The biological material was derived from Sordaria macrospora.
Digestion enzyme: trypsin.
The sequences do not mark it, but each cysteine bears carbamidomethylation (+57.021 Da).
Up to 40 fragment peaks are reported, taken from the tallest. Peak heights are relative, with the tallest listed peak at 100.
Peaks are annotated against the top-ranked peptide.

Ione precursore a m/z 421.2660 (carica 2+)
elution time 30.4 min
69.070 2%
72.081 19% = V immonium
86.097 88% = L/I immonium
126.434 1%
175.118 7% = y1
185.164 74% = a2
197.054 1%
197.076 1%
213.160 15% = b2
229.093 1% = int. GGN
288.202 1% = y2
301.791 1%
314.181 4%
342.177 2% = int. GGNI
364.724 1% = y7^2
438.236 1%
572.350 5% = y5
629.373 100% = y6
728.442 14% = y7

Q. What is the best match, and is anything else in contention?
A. IVGGNILR (prob. 0.99)